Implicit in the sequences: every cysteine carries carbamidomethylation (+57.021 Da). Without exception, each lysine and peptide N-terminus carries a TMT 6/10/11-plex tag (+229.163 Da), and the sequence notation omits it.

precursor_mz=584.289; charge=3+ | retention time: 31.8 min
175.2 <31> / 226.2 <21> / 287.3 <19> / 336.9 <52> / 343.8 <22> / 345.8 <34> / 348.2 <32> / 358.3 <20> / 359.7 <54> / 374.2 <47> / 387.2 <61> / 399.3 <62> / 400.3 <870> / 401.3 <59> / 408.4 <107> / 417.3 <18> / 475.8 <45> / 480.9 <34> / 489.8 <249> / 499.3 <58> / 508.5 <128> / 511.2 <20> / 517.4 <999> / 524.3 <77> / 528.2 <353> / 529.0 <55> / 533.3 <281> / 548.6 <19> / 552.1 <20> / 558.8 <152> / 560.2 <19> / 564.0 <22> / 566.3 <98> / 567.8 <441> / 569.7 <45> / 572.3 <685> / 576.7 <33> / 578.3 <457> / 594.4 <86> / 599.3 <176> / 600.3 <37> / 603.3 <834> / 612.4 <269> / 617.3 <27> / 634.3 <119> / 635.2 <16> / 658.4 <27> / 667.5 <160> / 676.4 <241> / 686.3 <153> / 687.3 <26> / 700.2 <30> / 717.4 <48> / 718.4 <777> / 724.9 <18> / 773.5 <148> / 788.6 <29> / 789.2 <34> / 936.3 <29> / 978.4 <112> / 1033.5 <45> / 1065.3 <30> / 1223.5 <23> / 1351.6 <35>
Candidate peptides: {"QSDGTPYSSAQPQR": "almost certain, 99%"}
Modified residues: only the fixed ones
Chemical formula: C70[13C]4H116N21[15N]O27
Protein: G protein-regulated inducer of neurite outgrowth 1 (Gprin1, Q3UNH4)
Position in protein: 648-661
Species: Mus musculus
Measured neutral mass: 1749.845 Da
Peak identities: {"y1": 175.2, "y6 2+": 343.8, "b1": 358.3, "y7 2+": 387.2, "y3": 400.3, "y3 isotope": 401.3, "b6 2+": 408.4, "a2": 417.3, "b7-H2O 2+": 480.9, "b7 2+": 489.8, "y9-H2O 2+": 508.5, "y9 2+": 517.4, "b8-H2O 2+": 524.3, "y4": 528.2, "y4 isotope": 529.0, "b8 2+": 533.3, "y10-H2O 2+": 558.8, "b3": 560.2, "y10 2+": 567.8, "b9 2+": 576.7, "p-H2O 3+": 578.3, "y5": 599.3, "b10-H2O 2+": 603.3, "b10 2+": 612.4, "b4": 617.3, "b11-H2O 2+": 667.5, "b11 2+": 676.4, "y6": 686.3, "y6 isotope": 687.3, "b5": 718.4, "y7": 773.5, "b7": 978.4, "y9": 1033.5, "b10": 1223.5, "b11": 1351.6}

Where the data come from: Biological source: Mus musculus. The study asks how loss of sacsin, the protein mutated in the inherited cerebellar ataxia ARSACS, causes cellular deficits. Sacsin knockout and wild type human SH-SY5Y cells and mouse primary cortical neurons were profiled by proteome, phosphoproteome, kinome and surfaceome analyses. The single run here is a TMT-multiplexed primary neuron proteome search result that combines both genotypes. Digestion was done with trypsin. Precursor fragmentation: CID. Low-resolution MS/MS; allow 0.5 m/z on fragment masses.